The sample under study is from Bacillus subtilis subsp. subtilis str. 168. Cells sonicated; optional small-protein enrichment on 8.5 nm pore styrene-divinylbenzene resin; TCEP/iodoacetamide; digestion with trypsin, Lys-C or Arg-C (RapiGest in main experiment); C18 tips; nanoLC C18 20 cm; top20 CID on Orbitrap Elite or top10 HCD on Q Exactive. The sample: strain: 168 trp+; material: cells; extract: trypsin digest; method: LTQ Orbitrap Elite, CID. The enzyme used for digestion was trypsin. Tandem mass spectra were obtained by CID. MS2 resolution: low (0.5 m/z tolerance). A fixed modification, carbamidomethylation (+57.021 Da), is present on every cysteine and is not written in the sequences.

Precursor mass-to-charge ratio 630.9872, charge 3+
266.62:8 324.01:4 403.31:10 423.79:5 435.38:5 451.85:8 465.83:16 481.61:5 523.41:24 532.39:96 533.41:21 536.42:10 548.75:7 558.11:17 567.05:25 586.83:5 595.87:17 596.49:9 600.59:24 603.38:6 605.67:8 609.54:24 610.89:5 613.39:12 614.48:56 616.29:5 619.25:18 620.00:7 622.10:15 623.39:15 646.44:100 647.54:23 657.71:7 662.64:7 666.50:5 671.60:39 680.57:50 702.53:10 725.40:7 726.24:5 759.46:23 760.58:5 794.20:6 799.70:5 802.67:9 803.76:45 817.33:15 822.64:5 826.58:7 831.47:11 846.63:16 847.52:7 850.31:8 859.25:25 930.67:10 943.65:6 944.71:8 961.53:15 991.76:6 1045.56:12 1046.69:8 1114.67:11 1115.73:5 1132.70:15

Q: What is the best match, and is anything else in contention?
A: TEKDIDDLDSLNPFLR
Confidence: very strong, 99%

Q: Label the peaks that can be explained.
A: 646.44: y5, 532.39: y4, 614.48: b11-H2O++, 680.57: b12++, 671.60: b12-H2O++, 859.25: b15++, 567.05: b10++, 523.41: b9++, 647.54: y5 M+1, 759.46: y6, 533.41: y4 M+1, 846.63: y7, 465.83: b8++, 623.39: b11++, 1132.70: b10, 961.53: y8, 817.33: b7, 1045.56: b9, 702.53: b6, 802.67: b14++, 1046.69: b9 M+1, 847.52: y7 M+1, 943.65: y8-H2O, 435.38: y3, 423.79: y7++, 481.61: y8++, 760.58: y6 M+1

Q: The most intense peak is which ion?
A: At m/z 646.44 the ion is y5, which denotes the last 5 residues (NPFLR), charge 1+.

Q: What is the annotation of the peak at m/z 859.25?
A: The ion observed at m/z 859.25 is b15++. It represents the first 15 residues (TEKDIDDLDSLNPFL), charge 2+.

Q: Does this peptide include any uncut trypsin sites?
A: The chain stayed uncut after K3, which makes 1.

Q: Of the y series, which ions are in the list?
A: y3, y4, y5, y6, y7 and y8.